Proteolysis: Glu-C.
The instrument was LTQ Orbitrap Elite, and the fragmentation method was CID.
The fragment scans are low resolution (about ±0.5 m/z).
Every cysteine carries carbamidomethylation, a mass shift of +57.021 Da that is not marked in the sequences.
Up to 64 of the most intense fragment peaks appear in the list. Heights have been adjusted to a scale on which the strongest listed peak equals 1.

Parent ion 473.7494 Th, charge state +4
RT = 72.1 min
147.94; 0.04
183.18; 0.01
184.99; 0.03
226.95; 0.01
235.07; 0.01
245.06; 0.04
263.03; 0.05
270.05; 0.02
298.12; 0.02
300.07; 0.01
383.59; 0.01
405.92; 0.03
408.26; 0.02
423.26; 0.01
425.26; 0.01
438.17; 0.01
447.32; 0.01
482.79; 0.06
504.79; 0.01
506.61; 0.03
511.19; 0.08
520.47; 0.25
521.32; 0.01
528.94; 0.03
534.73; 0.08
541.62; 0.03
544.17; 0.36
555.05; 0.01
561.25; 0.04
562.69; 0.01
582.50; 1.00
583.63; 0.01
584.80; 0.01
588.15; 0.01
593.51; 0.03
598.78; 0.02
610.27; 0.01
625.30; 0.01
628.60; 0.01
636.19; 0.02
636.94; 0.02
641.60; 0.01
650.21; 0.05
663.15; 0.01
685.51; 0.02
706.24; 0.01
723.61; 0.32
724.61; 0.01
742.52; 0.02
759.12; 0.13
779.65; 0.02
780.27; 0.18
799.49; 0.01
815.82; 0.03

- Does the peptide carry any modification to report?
  No, there is none to report.

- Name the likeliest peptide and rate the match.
  AYKLCKAHNVLFIADE
Certainty: 99%

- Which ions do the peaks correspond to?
  147.94: y1
263.03: y2
593.51: b10^2
723.61: b12^2
780.27: b13^2
582.50: b15^3
245.06: y2-H2O
534.73: b9-H2O^2
520.47: b13^3 or y9-H2O^2
544.17: b9^2 or b14^3

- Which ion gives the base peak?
  That peak, m/z 582.50, is b15^3: the first 15 residues (AYKLCKAHNVLFIAD), charge 3+.

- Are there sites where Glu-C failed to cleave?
  No, none.

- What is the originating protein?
  Ornithine aminotransferase car2 (car2, Q9P7L5), residues 232 to 247.